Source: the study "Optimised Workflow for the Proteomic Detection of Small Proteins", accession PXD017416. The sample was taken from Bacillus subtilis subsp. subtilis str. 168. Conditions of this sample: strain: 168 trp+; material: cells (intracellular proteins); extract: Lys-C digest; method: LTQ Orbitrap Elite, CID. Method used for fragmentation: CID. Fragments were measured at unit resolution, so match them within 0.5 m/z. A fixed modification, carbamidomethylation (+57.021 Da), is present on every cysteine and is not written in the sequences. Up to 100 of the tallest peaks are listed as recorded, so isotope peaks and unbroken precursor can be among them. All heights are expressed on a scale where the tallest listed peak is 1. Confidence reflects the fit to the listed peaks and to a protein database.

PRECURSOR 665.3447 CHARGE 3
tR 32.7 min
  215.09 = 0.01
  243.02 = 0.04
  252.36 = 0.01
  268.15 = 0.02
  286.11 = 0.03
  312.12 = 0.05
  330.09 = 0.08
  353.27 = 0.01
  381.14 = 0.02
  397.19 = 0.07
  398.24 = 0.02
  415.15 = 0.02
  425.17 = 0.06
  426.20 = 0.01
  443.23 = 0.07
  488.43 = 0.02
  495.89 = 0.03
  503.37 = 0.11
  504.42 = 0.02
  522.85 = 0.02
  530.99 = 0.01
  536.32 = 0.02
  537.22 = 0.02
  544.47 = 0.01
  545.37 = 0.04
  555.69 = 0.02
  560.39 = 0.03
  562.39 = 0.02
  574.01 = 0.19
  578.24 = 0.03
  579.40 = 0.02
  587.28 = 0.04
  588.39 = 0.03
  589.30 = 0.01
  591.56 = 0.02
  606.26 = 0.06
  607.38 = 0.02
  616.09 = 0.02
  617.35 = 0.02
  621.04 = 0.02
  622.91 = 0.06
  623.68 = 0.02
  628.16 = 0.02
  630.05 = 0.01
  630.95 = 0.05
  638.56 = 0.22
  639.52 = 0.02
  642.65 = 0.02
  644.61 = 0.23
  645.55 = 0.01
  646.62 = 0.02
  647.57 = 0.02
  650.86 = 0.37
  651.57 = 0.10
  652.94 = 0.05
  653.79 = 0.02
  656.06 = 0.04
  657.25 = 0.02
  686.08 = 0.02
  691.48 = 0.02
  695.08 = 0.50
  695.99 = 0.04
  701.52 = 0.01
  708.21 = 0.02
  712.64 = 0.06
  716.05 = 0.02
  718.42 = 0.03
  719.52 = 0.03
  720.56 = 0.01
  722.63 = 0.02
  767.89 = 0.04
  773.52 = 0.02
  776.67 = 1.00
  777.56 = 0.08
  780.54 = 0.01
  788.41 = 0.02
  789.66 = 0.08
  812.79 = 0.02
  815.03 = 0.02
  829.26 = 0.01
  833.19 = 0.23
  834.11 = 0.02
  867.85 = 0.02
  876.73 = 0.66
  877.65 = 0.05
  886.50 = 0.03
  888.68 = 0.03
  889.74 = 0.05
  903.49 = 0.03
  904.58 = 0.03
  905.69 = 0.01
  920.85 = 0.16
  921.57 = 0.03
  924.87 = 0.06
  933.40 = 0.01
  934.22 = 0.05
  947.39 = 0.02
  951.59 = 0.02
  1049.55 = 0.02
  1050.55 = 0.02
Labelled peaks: 503.37 -> y4; 903.49 -> y7; 495.89 -> y8^2+; 545.37 -> y9^2+; 574.01 -> y10^2+; 638.56 -> y11^2+; 695.08 -> y12^2+; 776.67 -> y13^2+; 833.19 -> y14^2+; 876.73 -> y15^2+; 934.22 -> y16^2+; 243.02 -> b2; 330.09 -> b3; 443.23 -> b4; 606.26 -> b5; 886.50 -> y7-NH3; 312.12 -> b3-H2O; 504.42 -> y4 isotope; 607.38 -> b5 isotope
Candidate sequences:
* [Delta:H(2)C(2)]-TDSLYIEGVSERDVRTK [85%]
Mass error: +0.3 ppm
Matched intensity: 54%
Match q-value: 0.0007
Source protein: DNA-directed RNA polymerase subunit epsilon (rpoY, O31718)
Location: 20-36
Protein's organism: Bacillus subtilis
Precursor neutral mass: 1993.012 Da
Order taken from the database: E11-D13, V14-K17